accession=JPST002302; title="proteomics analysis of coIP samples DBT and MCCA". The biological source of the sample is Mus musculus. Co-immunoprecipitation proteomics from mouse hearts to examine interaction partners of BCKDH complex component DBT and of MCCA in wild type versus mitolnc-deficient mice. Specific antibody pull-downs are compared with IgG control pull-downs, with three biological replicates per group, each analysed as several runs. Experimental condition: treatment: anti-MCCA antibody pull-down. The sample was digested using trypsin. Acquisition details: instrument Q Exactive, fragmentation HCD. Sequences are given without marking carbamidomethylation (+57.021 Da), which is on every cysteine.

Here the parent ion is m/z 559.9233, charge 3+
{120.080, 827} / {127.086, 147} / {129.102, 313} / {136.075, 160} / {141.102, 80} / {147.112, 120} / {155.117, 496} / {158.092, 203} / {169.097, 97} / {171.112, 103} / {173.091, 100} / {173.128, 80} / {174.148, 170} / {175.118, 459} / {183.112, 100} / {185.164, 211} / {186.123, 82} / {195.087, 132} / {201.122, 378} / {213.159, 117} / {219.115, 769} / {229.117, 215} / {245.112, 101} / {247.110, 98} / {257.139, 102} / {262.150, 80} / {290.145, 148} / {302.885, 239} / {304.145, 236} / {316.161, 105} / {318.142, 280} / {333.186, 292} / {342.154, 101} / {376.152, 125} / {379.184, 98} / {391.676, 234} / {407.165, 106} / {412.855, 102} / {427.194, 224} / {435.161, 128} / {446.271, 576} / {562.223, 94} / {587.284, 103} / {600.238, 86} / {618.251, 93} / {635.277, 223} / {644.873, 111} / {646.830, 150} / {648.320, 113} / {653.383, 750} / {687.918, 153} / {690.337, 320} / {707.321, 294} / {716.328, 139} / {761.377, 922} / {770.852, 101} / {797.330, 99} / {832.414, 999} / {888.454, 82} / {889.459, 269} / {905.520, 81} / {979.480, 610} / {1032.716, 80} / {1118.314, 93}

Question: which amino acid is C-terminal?
Arginine, R.

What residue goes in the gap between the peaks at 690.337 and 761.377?
The observed gap, 71.040, agrees with the residue mass of alanine (A), 71.037.

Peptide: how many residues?
15 residues in total.

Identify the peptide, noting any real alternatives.
M(ox)VEEGHFAAEDIASR
Reliability: confident

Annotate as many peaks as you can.
imm. F (120.080), y1-NH3 (158.092), y1 (175.118), b2-CH4SO (183.112), int. GH (195.087), int. VE-CO (201.122), a2 (219.115), int. VE (229.117), b2 (247.110), y2 (262.150), y3-NH3 (316.161), y3 (333.186), int. GHF (342.154), b3 (376.152), y4 (446.271), y11^2+ (587.284), b6-CH4SO (635.277), y6 (690.337), y13-H2O^2+ (707.321), y13^2+ (716.328), y7 (761.377), y8 (832.414), y9 (979.480)

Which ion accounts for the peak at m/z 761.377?
The peak at m/z 761.377 is y7: the last 7 residues (AEDIASR), charge 1+.